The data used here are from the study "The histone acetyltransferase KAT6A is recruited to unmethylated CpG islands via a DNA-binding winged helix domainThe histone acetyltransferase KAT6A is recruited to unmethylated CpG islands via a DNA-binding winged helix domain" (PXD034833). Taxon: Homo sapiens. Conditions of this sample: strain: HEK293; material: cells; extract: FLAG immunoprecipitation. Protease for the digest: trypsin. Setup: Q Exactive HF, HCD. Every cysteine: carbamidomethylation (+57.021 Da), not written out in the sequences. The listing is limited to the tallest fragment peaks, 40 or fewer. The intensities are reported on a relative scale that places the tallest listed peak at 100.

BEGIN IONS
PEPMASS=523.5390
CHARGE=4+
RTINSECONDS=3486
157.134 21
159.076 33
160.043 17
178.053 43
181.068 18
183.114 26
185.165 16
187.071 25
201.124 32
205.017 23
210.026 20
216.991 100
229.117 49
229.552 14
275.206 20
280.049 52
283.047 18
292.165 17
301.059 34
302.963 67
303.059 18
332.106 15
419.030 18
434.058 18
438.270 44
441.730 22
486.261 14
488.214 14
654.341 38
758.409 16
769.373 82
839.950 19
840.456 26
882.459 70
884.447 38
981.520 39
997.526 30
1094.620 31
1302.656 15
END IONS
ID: IDALNENKVLVLDTDYKK, probability 0.99
PTMs: none
Elemental formula: C93H155N23O31
Calculated monoisotopic mass: 2090.1259 Da
Mass error: +0.5 ppm
Cleavages seen: 9 of 17
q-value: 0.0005
Measured neutral mass: 2090.127 Da
Identified fragments: 201.124 = a2 | 229.117 = b2 | 275.206 = y2 | 332.106 = int(DTD) | 438.270 = y3 | 441.730 = y7(2+) | 654.341 = y5 | 769.373 = y6 | 839.950 = y14(2+) | 840.456 = y14(2+) isotope | 882.459 = y7 | 981.520 = y8 | 997.526 = b9